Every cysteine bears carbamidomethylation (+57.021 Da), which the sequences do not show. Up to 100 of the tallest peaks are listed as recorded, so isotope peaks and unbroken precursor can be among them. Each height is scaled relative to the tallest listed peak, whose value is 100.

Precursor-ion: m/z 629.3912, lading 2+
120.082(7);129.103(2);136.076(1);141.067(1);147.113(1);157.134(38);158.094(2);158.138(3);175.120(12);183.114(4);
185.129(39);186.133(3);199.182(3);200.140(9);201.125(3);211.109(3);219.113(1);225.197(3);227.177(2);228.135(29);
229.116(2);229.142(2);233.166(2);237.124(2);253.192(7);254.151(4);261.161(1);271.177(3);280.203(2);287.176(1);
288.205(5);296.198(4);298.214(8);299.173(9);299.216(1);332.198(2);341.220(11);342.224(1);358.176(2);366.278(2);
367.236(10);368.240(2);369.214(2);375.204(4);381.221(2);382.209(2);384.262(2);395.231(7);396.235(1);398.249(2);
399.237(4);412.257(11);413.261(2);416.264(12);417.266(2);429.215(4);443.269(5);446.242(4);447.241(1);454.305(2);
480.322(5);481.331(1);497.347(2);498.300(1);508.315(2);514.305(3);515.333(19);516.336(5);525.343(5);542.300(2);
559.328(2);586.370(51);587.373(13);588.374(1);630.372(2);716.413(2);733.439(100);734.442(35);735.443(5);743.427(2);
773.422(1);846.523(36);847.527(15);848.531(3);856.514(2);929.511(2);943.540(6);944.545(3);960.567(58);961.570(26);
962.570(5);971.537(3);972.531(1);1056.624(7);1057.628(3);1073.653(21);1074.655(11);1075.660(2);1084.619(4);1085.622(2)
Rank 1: ALLNLFAVQLR (99%)
Modified residues: none
Elemental formula: C59H100N16O14
Theoretical neutral mass: 1256.7605 Da
Error: +5.8 ppm
Explained intensity: 87%
Backbone bonds with an ion: 9 of 10
Observed mass: 1256.768 Da
Order not shown by the fragments: A1-L2
Ions assigned:
imm(F): 120.08
a2: 157.13
y1-NH3: 158.09
a2 M+1: 158.14
y1: 175.12
b2: 185.13
b2 M+1: 186.13
internal LL-CO: 199.18
internal LN-CO: 200.14
internal FA: 219.11
internal LL: 227.18
internal LN: 228.14
internal LF-CO: 233.17
internal LF: 261.16
y2-NH3: 271.18
b3-H2O: 280.20
y2: 288.21
b3: 298.21
internal AVQ: 299.17
b3 M+1: 299.22
internal LFA: 332.20
internal LLN: 341.22
internal LLN M+1: 342.22
internal NLF: 375.20
a4: 384.26
b4-NH3: 395.23
b4-NH3 M+1: 396.24
y3-NH3: 399.24
b4: 412.26
b4 M+1: 413.26
y3: 416.26
y3 M+1: 417.27
internal NLFA: 446.24
internal NLFA M+1: 447.24
internal LLNL: 454.31
a5: 497.35
b5-NH3: 508.32
y4: 515.33
y4 M+1: 516.34
b5: 525.34
y5: 586.37
y5 M+1: 587.37
y5 M+2: 588.37
y6-NH3: 716.41
y6: 733.44
y6 M+1: 734.44
y6 M+2: 735.44
y7: 846.52
y7 M+1: 847.53
y7 M+2: 848.53
y8-NH3: 943.54
y8-NH3 M+1: 944.55
y8: 960.57
y8 M+1: 961.57
y8 M+2: 962.57
y9-NH3: 1056.62
y9-NH3 M+1: 1057.63
y9: 1073.65
y9 M+1: 1074.66
y9 M+2: 1075.66

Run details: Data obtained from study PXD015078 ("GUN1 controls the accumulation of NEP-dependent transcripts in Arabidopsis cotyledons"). The material is from Arabidopsis thaliana. Soluble protein extracts from 6-day-old seedlings grown on plates with or without the plastid translation inhibitor lincomycin were analysed by DDA proteomics to find chloroplast transit peptide fragments. Wild type and gun1 mutants were compared; the runs here are wild type (Col-0) only. Experimental condition: strain: Col-0; genotype: wild type; material: seedlings (cotyledons); treatment: lincomycin; time: 6 days after sowing; extract: soluble protein fraction. Digestion enzyme: trypsin. Measurements were performed with Q Exactive as the instrument.